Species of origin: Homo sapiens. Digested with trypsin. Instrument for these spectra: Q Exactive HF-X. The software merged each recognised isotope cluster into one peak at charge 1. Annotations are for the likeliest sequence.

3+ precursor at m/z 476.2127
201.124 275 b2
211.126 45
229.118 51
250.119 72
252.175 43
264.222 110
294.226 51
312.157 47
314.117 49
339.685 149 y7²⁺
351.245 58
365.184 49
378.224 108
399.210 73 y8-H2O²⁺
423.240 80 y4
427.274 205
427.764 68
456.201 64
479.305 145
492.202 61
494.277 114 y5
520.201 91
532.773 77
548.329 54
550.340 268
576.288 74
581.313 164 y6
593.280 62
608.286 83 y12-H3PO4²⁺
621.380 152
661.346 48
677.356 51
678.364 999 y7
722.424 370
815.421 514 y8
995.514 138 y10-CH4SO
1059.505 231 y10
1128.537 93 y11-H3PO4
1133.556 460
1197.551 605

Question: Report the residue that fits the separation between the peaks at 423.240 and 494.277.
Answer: The gap equals 71.037 and corresponds to alanine (A), which has a residue mass of 71.037.

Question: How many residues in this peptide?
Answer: Length: 13 residues.

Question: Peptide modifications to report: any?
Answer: Yes, the peptide carries phosphorylation on S3, oxidation on M5 and a heavy SILAC label on R13.

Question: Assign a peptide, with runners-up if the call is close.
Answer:
1. ISS[Phospho]PM[Oxidation]HPSAGGQR[Label:13C(6)], 95%

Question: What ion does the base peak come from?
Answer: m/z 678.364 is identified as y7, representing the last 7 residues (PSAGGQR), charge 1+.

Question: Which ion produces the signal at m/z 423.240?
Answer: The peak at m/z 423.240 comes from y4, that is, the last 4 residues (GGQR), charge 1+.

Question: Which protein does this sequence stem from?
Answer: Transcription elongation factor SPT5 (SUPT5H, O00267), residues 669 to 681.

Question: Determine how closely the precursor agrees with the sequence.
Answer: Theoretical m/z 476.2129; mass error -0.3 ppm.